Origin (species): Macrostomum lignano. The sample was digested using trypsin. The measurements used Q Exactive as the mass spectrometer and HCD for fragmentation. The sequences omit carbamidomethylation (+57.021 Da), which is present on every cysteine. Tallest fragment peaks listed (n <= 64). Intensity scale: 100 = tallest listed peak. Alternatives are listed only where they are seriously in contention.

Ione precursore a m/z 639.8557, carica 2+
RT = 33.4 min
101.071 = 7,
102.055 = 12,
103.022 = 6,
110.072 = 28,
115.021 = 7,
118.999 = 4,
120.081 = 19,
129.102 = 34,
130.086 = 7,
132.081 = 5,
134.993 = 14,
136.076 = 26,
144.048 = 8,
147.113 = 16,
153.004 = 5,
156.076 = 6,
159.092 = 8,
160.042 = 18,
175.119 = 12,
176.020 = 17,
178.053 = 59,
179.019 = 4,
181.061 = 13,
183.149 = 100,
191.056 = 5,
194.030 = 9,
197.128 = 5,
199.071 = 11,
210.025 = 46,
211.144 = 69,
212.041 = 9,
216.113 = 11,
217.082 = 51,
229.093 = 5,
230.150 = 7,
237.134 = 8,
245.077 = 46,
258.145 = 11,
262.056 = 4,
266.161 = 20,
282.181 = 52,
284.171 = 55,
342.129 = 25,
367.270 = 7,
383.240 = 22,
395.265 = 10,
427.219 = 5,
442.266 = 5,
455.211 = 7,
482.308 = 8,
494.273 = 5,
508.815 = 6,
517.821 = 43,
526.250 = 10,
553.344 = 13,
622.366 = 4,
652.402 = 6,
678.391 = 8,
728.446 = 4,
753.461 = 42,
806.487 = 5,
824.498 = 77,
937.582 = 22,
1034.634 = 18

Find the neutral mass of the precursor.
From (m/z − 1.00728) × 2 we get 1277.697 Da.

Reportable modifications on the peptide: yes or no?
No, nothing to report.

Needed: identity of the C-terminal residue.
Lysine (K).

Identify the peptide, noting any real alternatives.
{"DEPLALSAVVHK": "very high, 99%"}

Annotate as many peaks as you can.
| m/z | ion |
|---|---|
| 147.113 | y1 |
| 284.171 | y2 |
| 383.240 | y3 |
| 482.308 | y4 |
| 553.344 | y5 |
| 753.461 | y7 |
| 824.498 | y8 |
| 937.582 | y9 |
| 1034.634 | y10 |
| 517.821 | y10++ |
| 245.077 | b2 |
| 342.129 | b3 |
| 455.211 | b4 |
| 526.250 | b5 |
| 129.102 | y1-H2O |
| 130.086 | y1-NH3 |
| 266.161 | y2-H2O |
| 622.366 | y6-H2O |
| 806.487 | y8-H2O |
| 508.815 | y10-H2O++ |
| 217.082 | a2 |
| 427.219 | a4 |
| 183.149 | internal-PL-CO |
| 211.144 | internal-PL |
| 237.134 | internal-VH |
| 258.145 | internal-SAV |
| 282.181 | internal-PLA |
| 395.265 | internal-PLAL |
| 102.055 | immonium E |
| 110.072 | immonium H |